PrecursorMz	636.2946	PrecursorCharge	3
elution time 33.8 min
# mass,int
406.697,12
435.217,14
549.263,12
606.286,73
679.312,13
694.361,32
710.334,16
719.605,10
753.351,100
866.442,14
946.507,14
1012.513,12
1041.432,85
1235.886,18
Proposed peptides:
  VHAEC[Carbamidomethyl]ITDDIFGNSSGGK: 90%
Mods: carbamidomethylation on C5
Formula: C79H123N23O30S
Calculated monoisotopic mass: 1905.8527 Da
Precursor error: +4.9 ppm
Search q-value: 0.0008
Neutral mass: 1905.862 Da
Peaks accounted for: 435.217 y5, 549.263 y6, 606.286 y7, 710.334 b6, 753.351 y8, 866.442 y9, 1041.432 b9

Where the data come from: Sample organism: Arabidopsis thaliana. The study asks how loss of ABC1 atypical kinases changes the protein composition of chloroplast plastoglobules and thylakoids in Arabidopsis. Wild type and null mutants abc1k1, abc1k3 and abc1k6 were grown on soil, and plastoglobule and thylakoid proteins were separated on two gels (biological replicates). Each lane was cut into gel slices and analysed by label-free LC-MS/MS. The sample: strain: Col-0; time: 2.5 weeks growth; medium: soil, 16 hour photoperiod. The digest was prepared with trypsin. Spectrometer: Q Exactive.